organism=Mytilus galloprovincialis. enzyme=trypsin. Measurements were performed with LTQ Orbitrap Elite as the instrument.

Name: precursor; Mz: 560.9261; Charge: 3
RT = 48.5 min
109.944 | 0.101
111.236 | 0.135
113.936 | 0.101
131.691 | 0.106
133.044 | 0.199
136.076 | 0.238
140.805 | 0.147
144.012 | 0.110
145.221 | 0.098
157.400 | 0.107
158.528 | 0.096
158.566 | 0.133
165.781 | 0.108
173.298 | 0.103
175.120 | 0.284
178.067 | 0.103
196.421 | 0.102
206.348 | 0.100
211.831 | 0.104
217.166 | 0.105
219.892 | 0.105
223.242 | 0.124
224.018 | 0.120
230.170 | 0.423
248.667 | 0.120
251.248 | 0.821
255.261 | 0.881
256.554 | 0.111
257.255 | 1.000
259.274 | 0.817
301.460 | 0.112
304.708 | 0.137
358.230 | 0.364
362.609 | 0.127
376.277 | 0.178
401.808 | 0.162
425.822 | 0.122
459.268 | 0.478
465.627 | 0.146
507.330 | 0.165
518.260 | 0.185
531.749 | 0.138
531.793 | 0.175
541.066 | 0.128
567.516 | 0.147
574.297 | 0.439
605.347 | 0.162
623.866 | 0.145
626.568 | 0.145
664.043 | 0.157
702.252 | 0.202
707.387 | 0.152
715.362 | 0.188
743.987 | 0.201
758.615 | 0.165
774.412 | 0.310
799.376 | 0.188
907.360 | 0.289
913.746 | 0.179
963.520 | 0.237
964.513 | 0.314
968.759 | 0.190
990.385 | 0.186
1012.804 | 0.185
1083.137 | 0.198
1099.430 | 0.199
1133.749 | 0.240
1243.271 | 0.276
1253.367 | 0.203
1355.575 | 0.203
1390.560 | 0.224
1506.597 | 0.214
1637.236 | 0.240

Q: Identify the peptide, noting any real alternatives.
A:
  (+229.16)-QC(+57.02)NC(+57.02)DTVDGVQR 0.99

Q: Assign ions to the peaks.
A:
mz,ion
133.044,imm C(cam)
175.120,y1
230.170,intact tag
358.230,b1
459.268,y4
518.260,b2
574.297,y5
774.412,y7
907.360,b5